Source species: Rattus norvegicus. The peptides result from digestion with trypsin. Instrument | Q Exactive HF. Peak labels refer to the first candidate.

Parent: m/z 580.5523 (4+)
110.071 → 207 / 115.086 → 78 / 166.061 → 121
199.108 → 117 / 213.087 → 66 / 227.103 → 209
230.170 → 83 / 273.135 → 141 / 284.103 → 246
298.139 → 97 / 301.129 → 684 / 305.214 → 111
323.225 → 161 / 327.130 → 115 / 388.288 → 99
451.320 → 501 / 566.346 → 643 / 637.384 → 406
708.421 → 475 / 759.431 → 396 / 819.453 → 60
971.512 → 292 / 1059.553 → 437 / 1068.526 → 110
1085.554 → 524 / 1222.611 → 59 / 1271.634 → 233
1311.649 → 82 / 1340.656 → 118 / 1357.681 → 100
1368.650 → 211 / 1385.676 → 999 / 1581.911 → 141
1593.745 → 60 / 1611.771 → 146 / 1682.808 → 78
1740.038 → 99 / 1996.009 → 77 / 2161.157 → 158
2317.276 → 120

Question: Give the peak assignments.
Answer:
451.320 → y1
566.346 → y2
637.384 → y3
708.421 → y4
301.129 → b2
1059.553 → b6
1271.634 → b8
1385.676 → b9
1611.771 → b11
1682.808 → b12
819.453 → y5-18
1368.650 → b9-17
273.135 → a2
1357.681 → a9
199.108 → int(PE-28)
213.087 → int(PD)
227.103 → int(PE)
298.139 → int(PEA)
327.130 → int(NPD)
759.431 → int(PDK(tmtpro)N)
971.512 → int(PDK(tmtpro)NPD)
110.071 → Imm-H
305.214 → whole tag

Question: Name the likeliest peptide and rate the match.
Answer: YHPDK(tmtpro)NPDNPEAADK(tmtpro)
Estimated confidence: 99%

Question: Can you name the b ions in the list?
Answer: b2, b6, b8, b9, b11 and b12.